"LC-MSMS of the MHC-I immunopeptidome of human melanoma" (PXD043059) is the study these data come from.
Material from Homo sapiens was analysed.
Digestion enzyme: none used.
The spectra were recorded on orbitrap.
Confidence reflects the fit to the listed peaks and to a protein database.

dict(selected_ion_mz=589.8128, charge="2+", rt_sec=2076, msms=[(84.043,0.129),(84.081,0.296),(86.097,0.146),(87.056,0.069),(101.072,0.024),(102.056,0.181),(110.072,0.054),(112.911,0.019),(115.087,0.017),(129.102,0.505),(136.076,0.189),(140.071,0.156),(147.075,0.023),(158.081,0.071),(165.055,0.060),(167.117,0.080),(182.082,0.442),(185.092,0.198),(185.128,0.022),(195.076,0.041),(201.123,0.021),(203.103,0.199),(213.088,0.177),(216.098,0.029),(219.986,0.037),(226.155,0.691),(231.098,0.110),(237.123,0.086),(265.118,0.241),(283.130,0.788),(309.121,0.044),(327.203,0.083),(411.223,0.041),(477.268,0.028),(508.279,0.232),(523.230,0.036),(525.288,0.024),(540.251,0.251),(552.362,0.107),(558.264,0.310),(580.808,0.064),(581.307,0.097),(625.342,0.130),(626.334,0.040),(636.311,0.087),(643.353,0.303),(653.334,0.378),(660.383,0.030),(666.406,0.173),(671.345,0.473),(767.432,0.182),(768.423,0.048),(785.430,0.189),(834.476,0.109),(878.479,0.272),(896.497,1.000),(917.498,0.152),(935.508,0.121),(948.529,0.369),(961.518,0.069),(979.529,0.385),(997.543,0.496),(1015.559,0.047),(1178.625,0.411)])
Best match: ETNGRIPKTY (high)
Monoisotopic mass: 1177.6091 Da; Precursor mass error: +1.6 ppm; Backbone bonds with an ion: 8 of 9; Organism: Homo sapiens; Measured neutral mass: 1177.611 Da
Ions assigned:
| m/z | ion |
|---|---|
| 182.082 | y1 +Y |
| 283.130 | y2 +T |
| 411.223 | y3 +K |
| 508.279 | y4 +P |
| 834.476 | y7 +GRI |
| 948.529 | y8 +N |
| 525.288 | y9++ +T |
| 231.098 | b2 +ET |
| 558.264 | b5 +NGR |
| 671.345 | b6 +I |
| 896.497 | b8 +PK |
| 997.543 | b9 +T |
| 265.118 | y2-H2O |
| 213.088 | b2-H2O |
| 540.251 | b5-H2O |
| 653.334 | b6-H2O |
| 878.479 | b8-H2O |
| 979.529 | b9-H2O |
| 102.056 | a1 |
| 203.103 | a2 |
| 643.353 | a6 |
| 580.808 | precursor-H2O++ |
| 1178.625 | precursor |
| 216.098 | int TN |
| 226.155 | int PK |
| 327.203 | int PKT |
| 84.043 | Imm-E-H2O |
| 84.081 | Imm-K-NH3 |
| 86.097 | Imm-L/I |
| 87.056 | Imm-N |
| 136.076 | Imm-Y |